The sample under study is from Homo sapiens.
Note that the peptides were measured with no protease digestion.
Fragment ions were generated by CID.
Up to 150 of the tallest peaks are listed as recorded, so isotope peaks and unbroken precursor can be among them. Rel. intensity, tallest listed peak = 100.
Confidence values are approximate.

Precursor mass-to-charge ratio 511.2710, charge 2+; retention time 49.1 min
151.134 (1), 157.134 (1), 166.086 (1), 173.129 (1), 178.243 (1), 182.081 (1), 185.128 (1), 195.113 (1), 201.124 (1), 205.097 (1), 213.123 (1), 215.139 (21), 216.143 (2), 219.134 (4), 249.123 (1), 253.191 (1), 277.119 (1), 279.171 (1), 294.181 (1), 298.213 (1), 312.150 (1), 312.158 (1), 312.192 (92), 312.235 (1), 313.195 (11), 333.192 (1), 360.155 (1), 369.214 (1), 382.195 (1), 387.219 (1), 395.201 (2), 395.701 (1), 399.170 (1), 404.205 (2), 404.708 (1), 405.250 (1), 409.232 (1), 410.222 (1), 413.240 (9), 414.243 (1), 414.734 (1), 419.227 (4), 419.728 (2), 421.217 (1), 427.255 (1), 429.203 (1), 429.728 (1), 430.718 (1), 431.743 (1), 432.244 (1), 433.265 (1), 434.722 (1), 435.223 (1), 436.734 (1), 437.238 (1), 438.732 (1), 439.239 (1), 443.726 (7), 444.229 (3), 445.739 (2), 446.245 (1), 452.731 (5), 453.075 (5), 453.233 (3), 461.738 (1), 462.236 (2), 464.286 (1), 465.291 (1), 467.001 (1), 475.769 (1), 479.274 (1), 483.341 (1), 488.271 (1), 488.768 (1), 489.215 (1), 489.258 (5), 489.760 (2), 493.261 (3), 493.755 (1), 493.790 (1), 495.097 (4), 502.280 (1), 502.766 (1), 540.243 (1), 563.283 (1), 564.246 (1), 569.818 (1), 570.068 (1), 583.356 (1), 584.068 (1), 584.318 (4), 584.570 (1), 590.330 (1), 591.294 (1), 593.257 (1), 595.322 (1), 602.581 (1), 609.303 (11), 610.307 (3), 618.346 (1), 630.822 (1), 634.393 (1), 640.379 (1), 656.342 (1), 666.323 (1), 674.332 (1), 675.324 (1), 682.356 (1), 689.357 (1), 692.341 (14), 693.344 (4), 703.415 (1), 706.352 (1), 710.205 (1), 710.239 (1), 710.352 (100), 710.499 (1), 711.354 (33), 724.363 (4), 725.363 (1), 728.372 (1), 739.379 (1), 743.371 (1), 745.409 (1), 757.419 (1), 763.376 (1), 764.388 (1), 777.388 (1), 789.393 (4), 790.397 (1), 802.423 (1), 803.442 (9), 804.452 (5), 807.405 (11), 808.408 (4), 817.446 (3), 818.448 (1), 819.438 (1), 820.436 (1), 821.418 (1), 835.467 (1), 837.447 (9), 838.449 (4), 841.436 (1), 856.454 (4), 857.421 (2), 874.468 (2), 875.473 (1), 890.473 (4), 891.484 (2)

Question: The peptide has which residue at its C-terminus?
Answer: V (valine).

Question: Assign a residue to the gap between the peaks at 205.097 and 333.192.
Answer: A difference of 128.095 is observed; it matches lysine (K), residue mass 128.095.

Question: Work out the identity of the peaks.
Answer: 710.352 -> b6 | 312.192 -> y3 | 711.354 -> b6 isotope | 215.139 -> y2 | 692.341 -> b6-18 | 313.195 -> y3 isotope | 609.303 -> b5 | 807.405 -> b7 | 413.240 -> y4 | 443.726 -> b8-18^2 | 452.731 -> b8^2 | 693.344 -> b6-18 isotope | 808.408 -> b7 isotope | 856.454 -> y8-18 | 789.393 -> b7-18 | 610.307 -> b5 isotope | 444.229 -> b8-18^2 isotope | 817.446 -> y7 | 453.233 -> b8^2 isotope | 874.468 -> y8 | 404.205 -> b7^2 | 462.236 -> b4 | 395.201 -> b7-18^2 | 216.143 -> y2 isotope | 414.243 -> y4 isotope | 790.397 -> b7-18 isotope | 333.192 -> b3 | 818.448 -> y7 isotope | 205.097 -> b2 | 294.181 -> y3-18 | 395.701 -> b7-18^2 isotope | 875.473 -> y8 isotope | 689.357 -> y6 | 195.113 -> int(PP) | 277.119 -> int(EF) | 404.708 -> b7^2 isotope | 249.123 -> int(FT) | 682.356 -> a6 | 591.294 -> b5-18

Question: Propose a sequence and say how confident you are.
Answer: {"FGKEFTPPV": "confident"}
Another precursor seems to contribute: GENSGIGKLF, charge 2, m/z 511.27; its peaks: 166.086 -> y1 | 279.171 -> y2 | 464.286 -> y4 | 634.393 -> y6 | 743.371 -> b8 | 835.467 -> y8